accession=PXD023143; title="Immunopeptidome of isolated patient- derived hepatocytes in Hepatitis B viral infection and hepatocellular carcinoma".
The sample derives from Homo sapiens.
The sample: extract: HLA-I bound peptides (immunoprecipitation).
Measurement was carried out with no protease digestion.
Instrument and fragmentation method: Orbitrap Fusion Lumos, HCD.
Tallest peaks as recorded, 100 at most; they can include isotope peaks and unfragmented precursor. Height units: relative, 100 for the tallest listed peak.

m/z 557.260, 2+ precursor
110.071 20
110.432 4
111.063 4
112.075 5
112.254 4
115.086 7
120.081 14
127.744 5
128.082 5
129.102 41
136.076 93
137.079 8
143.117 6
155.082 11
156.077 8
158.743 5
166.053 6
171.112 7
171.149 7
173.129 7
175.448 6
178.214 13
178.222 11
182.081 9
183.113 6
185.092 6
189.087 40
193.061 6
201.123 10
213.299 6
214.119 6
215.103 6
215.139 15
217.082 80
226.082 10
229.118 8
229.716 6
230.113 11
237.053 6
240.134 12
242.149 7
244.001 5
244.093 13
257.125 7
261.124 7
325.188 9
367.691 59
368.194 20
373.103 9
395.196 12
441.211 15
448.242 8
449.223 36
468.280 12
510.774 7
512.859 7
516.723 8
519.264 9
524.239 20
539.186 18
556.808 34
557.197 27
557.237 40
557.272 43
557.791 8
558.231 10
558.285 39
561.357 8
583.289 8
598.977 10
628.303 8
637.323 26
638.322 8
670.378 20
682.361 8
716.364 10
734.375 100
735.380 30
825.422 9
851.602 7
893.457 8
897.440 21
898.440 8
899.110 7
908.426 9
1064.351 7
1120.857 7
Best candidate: SEYPLEKTM[+15.9949], 99%
Modified residues: oxidation on M9 | Intensity explained: 46% | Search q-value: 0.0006 | Taxon: Homo sapiens | Neutral mass: 1112.505 Da
Peaks accounted for:
166.05  y1
395.20  y3
524.24  y4
637.32  y5
734.38  y6
367.69  y6++
897.44  y7
449.22  y7++
217.08  b2
670.38  y6-CH4SO
716.36  y6-H2O
189.09  a2
261.12  internal-YP
468.28  internal-PLEK
136.08  immonium Y
137.08  immonium Y isotope
368.19  y6++ isotope
638.32  y5 isotope
735.38  y6 isotope
898.44  y7 isotope